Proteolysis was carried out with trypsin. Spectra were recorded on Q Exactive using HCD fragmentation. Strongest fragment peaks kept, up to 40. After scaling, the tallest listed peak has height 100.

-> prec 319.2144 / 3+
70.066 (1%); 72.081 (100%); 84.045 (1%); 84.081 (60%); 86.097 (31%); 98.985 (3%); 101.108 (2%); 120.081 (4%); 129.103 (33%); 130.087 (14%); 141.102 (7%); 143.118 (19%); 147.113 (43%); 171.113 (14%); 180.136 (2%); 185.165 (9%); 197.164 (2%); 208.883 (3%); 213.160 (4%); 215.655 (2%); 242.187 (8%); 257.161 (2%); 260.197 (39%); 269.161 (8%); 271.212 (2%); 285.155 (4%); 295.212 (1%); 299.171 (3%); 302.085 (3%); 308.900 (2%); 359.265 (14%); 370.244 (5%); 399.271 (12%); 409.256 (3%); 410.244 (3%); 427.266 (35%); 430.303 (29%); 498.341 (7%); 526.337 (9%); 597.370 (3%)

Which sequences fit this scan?
KLAGGVAVIK
Confidence: 99%

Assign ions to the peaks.
72.08 = immonium V, 84.08 = immonium K-NH3, 147.11 = y1+, 260.20 = y2+, 427.27 = b5+, 129.10 = y1-H2O+, 86.10 = immonium L/I, 430.30 = y4+, 143.12 = VA-CO internal, 130.09 = y1-NH3+, 171.11 = VA internal, 359.27 = y3+, 399.27 = a5+, 185.17 = VI-CO internal, 526.34 = b6+, 242.19 = b2+, 498.34 = a6+, 370.24 = b4+, 285.16 = AGGV internal, 213.16 = VI internal, 409.26 = b5-H2O+, 299.17 = LAGG internal, 410.24 = b5-NH3+, 597.37 = b7+, 215.66 = y4++, 101.11 = a1+, 180.14 = y3++, 295.21 = b3-H2O+